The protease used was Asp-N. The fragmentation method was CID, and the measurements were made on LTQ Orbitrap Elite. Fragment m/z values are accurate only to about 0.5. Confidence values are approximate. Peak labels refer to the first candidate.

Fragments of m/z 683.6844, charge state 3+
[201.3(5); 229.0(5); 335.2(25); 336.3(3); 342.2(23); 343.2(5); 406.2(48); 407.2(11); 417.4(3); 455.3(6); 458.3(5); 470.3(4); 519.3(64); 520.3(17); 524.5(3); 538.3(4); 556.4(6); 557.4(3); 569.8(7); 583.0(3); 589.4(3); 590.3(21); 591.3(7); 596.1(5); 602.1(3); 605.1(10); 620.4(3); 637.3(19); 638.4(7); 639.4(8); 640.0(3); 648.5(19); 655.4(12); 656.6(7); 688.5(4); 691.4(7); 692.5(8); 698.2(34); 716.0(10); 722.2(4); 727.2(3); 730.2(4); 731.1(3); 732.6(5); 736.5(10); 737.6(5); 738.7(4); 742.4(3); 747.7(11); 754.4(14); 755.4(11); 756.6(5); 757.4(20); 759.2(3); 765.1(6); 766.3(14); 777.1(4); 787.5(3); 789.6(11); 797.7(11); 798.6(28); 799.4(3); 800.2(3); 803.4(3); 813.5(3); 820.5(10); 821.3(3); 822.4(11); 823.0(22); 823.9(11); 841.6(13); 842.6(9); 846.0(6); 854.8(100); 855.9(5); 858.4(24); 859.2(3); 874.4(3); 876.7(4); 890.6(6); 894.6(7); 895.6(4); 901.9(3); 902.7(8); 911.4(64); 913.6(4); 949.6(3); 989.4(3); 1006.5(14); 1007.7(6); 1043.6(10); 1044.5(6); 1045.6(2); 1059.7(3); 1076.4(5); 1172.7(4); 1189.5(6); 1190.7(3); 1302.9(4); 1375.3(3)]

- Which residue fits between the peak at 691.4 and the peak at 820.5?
  That is a gap of 129.1, so it matches glutamate (E) (residue mass 129.0).

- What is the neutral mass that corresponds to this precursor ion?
  From (m/z − 1.00728) × 3 we get 2048.031 Da.

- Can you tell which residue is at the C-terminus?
  Arginine, written R.

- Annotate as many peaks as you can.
  y2 (335.2) | b3 (342.2) | y3 (406.2) | y3 isotope (407.2) | b4 (455.3) | y4 (519.3) | y4 isotope (520.3) | b5-H2O (538.3) | b5 (556.4) | b5 isotope (557.4) | y5 (590.3) | y5 isotope (591.3) | y11++ (605.1) | y12++ (648.5) | b6 (655.4) | y6 (691.4) | y13++ (698.2) | b7-H2O (736.5) | b7-H2O isotope (737.6) | y14++ (747.7) | b7 (754.4) | b15-H2O++ or b15-NH3++ (757.4) | b15++ (766.3) | y15++ (797.7) | y7-NH3 (803.4) | y7 (820.5) | y7 isotope (821.3) | b16++ (822.4) | b8 (841.6) | y16++ (854.8) | b17++ (858.4) | b9-H2O (894.6) | b9-H2O isotope (895.6) | y17++ (911.4) | y9 (1006.5) | y9 isotope (1007.7) | b10 (1043.6) | b10 isotope (1044.5)

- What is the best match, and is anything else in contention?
  DLIITVVSAMGEETALAC(+57.02)R (confidence 0.99)